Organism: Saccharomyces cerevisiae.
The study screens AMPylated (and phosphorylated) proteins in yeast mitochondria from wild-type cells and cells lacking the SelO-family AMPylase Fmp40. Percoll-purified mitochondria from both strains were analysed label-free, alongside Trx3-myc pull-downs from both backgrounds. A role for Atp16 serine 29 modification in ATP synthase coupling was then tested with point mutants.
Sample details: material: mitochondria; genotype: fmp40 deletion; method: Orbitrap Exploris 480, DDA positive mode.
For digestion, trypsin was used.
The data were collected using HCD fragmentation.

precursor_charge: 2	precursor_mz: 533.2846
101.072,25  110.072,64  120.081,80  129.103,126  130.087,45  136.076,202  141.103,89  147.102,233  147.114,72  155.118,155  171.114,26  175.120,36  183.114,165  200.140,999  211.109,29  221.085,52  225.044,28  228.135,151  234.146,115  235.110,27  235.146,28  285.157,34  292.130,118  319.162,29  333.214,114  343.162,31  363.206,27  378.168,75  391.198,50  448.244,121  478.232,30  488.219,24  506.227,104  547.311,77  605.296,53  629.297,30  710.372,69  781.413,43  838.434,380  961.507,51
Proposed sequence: NIGAYVDVSK
Conf.: near certain, 99%
Modified residues: none; Elemental formula: C47H76N12O16; Intensity explained: 68%; From protein: Protein AFG1 (AFG1, P32317); Organism: Saccharomyces cerevisiae; Order taken from the database: N1-I2
Matched peaks:
147.114 → y1
234.146 → y2
333.214 → y3
448.244 → y4
547.311 → y5
710.372 → y6
781.413 → y7
838.434 → y8
228.135 → b2
285.157 → b3
129.103 → y1-H2O
130.087 → y1-NH3
211.109 → b2-NH3
200.140 → a2
171.114 → IG internal
235.110 → AY internal
292.130 → GAY internal
378.168 → YVD internal
391.198 → GAYV internal
136.076 → immonium Y